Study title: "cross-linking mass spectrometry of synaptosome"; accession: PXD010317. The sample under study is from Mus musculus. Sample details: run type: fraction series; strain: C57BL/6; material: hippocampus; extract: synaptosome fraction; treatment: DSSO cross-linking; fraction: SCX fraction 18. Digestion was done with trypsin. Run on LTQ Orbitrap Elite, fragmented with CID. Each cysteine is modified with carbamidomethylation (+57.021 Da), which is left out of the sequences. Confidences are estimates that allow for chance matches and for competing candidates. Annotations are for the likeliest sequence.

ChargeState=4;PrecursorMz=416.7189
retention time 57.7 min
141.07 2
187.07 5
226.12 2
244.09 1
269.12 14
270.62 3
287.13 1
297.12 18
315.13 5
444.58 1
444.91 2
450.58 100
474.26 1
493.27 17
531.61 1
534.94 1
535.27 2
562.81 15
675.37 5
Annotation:
- 562.81: y9++
- 675.37: y11++
- 450.58: y11+++
- 474.26: y12+++
- 493.27: y13+++
- 531.61: y14+++
- 187.07: b2
- 244.09: b3
- 315.13: b4
- 297.12: b4-H2O
- 287.13: a4
- 226.12: internal PQ
Peptide call: ADGAPQPLRPEHFTK
Chance of being right: 90%
Modifications: none
Elemental formula: C74H114N22O22
Calculated mass: 1662.8478 Da
Intensity explained: 87%
Bond coverage: 5 of 14
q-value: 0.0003
Protein's organism: Mus musculus
Neutral mass: 1662.846 Da
Order taken from the database: P5-Q6, P7-K15